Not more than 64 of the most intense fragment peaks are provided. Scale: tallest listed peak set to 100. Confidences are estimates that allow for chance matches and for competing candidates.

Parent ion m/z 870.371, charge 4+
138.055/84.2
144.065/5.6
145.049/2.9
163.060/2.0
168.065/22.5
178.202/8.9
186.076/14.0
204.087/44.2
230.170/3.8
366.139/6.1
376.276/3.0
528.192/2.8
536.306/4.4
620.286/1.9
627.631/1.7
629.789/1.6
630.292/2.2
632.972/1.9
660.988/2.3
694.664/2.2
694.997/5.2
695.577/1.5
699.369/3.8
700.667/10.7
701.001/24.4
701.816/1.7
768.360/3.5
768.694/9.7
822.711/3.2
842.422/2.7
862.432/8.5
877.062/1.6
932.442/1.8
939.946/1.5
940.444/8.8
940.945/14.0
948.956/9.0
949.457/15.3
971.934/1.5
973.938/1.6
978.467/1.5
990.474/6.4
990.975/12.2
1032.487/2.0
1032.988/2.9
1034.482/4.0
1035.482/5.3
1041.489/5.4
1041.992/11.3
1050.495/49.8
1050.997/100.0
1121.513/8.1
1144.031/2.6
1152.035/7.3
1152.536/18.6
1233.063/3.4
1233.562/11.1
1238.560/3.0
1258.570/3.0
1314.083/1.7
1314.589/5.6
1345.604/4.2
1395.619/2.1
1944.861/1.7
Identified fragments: {"y1": 376.276, "y2": 536.306, "y3": 699.369, "y4": 862.432, "y6": 1034.482, "y7": 1121.513, "y8": 1258.570, "y8(2+)": 629.789, "y9": 1345.604, "b8": 1035.482, "oxonium HexNAc fragment": 138.055, "oxonium HexNAc fragment": 144.065, "oxonium HexNAc-2H2O": 168.065, "oxonium HexNAc-H2O": 186.076, "oxonium HexNAc": 204.087, "oxonium HexHexNAc": 366.139, "oxonium Hex2HexNAc": 528.192, "Y0(3+)": 632.972, "Y1(3+)": 700.667, "Y2(3+)": 768.360, "Y0(2+)": 948.956, "Y1(2+)": 1050.495, "Y2(2+)": 1152.035, "Y3(2+)": 1233.063, "Y4(2+)": 1314.083, "tag ion": 230.170, "y8(2+) isotope": 630.292, "Y1(3+) isotope": 701.001, "Y0(2+) isotope": 949.457, "Y1(2+) isotope": 1050.997, "Y2(2+) isotope": 1152.536}
What it could be:
1. (+229.16)-ANHSHSGDYYC(+57.02)K(+229.16) carrying about 1582 Da of N-glycan of unsettled composition 90%
Neutral mass: 3477.455 Da

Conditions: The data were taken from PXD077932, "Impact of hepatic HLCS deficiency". The sample derives from Mus musculus. Conditions of this sample: run type: fraction series; material: liver; genotype: Hlcs floxed; time: 24 h fasted; tmt mix: eGFP-injected control and iCre-injected Hlcs liver knockout; fraction: 18. The digest was prepared with trypsin. These are HCD spectra acquired on Orbitrap Fusion Lumos.